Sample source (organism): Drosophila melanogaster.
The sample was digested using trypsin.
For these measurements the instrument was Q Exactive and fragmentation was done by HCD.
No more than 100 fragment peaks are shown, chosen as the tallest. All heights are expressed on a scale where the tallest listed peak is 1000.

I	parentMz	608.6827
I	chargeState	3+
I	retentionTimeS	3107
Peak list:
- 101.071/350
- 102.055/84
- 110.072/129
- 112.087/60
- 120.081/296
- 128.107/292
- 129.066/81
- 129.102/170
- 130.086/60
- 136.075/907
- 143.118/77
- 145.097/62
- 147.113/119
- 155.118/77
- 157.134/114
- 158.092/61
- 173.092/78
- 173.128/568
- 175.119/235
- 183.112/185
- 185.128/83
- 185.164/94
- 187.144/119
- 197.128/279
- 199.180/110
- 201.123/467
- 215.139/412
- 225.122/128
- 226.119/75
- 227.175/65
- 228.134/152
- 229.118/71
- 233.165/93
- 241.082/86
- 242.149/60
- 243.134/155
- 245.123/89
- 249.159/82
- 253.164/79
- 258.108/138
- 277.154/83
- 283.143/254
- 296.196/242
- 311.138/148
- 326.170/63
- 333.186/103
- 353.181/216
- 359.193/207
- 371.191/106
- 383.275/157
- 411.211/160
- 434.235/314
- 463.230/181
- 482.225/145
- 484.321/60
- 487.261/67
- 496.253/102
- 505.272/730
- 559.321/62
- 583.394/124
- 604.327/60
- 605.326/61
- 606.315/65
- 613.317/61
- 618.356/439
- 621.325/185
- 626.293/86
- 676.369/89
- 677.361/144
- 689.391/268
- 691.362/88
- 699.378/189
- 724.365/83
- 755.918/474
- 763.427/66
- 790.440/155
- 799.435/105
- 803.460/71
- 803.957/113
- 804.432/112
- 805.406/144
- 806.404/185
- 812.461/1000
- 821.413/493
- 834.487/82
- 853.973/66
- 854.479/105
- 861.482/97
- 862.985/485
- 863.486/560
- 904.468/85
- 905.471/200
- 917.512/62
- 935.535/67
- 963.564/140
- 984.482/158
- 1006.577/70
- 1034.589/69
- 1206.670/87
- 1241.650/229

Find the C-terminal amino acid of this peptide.
The residue is arginine (R).

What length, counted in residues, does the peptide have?
Residue count: 18.

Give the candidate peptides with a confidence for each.
VTLIRPPGEATAIATASR
Est. probability: 99%
Alternative assignments: none close

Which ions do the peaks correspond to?
immonium E: 102.06
immonium R-NH3: 112.09
AT-CO internal: 145.10
AI-CO internal: 157.13
y1-NH3: 158.09
AT internal: 173.09
a2: 173.13
y1: 175.12
b2-H2O: 183.11
AI internal: 185.13
TL-CO internal: 187.14
TL-H2O internal: 197.13
LI-CO internal: 199.18
b2: 201.12
TL internal: 215.14
LI internal: 227.18
y2-NH3: 245.12
GEA internal: 258.11
b3-H2O: 296.20
y3: 333.19
LIR internal: 383.28
y4: 434.24
TLIR internal: 484.32
y5-H2O: 487.26
y5: 505.27
b11-H2O++: 559.32
b5: 583.39
y6: 618.36
y13++: 621.33
y7: 689.39
y14++: 699.38
y15++: 755.92
y8: 790.44
y16-H2O++: 803.46
y16-H2O++ isotope: 803.96
y16++: 812.46
y17-H2O++: 853.97
y17-NH3++: 854.48
y9: 861.48
y17++: 862.99
y17++ isotope: 863.49
b9: 963.56
b10: 1034.59
b12: 1206.67
y13: 1241.65